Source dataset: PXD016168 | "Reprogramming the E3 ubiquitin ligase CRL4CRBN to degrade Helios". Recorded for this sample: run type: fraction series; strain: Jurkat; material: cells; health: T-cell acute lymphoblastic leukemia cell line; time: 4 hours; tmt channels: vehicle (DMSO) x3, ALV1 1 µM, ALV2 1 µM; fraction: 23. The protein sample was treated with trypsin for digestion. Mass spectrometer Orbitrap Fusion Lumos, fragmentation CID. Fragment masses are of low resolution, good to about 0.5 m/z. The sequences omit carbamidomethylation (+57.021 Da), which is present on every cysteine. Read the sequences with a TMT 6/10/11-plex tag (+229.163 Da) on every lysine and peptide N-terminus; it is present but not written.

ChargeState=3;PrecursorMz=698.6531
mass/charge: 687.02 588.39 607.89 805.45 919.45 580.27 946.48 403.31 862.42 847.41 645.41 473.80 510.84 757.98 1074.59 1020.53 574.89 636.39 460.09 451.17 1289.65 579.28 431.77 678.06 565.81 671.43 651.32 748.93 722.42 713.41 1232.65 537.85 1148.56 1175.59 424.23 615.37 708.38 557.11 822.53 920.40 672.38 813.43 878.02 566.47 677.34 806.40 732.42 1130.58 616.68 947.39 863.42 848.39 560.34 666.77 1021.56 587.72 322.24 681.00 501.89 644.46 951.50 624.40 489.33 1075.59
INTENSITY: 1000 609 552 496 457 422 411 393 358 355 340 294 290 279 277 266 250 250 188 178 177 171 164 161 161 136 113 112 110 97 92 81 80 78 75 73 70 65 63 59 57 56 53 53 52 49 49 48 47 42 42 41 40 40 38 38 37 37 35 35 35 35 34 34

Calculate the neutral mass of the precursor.
Mass (neutral) 2092.937 Da, computed as (m/z − 1.00728) × 3.

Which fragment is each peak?
y(2) at 322.24 | y(7)^2 at 403.31 | y(8)^2 at 431.77 | y(3) at 451.17 | y(9)^2 at 460.09 | b(7)^2 at 473.80 | b(2) at 489.33 | y(10)-H2O^2 at 501.89 | y(10)^2 at 510.84 | b(8)^2 at 537.85 | b(3) at 560.34 | y(11)-H2O^2 at 565.81 | y(11)^2 at 574.89 | b(9)-H2O^2 at 579.28 | y(4) at 580.27 | b(9)^2 at 588.39 | b(10)-H2O^2 at 607.89 | y(12)-H2O^2 at 615.37 | y(12)^2 at 624.40 | b(11)-H2O^2 at 636.39 | b(11)^2 at 645.41 | y(5) at 651.32 | y(6) at 708.38 | b(13)-H2O^2 at 713.41 | b(13)^2 at 722.42 | b(5) at 732.42 | b(14)-H2O^2 at 748.93 | b(14)^2 at 757.98 | y(7) at 805.45 | y(7) 13C at 806.40 | b(15)-H2O^2 at 813.43 | b(15)^2 at 822.53 | b(6) at 847.41 | b(6) 13C at 848.39 | y(8) at 862.42 | y(8) 13C at 863.42 | b(16)-H2O^2 at 878.02 | y(9) at 919.45 | y(9) 13C at 920.40 | b(7) at 946.48 | b(7) 13C at 947.39 | b(17)-H2O^2 at 951.50 | y(10) at 1020.53 | y(10) 13C at 1021.56 | b(8) at 1074.59 | b(8) 13C at 1075.59 | y(11)-H2O at 1130.58 | y(11) at 1148.56 | b(9) at 1175.59 | b(10) at 1232.65 | b(11) at 1289.65

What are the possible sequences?
1) VCAGDDVQTGGPGAEEM[Oxidation]R: secure

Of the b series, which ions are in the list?
b2, b3, b5, b6, b7, b8, b9, b10, b11, b13, b14 and b15.

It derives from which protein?
DNA excision repair protein ERCC-5 (ERCC5, P28715), residues 403 to 420.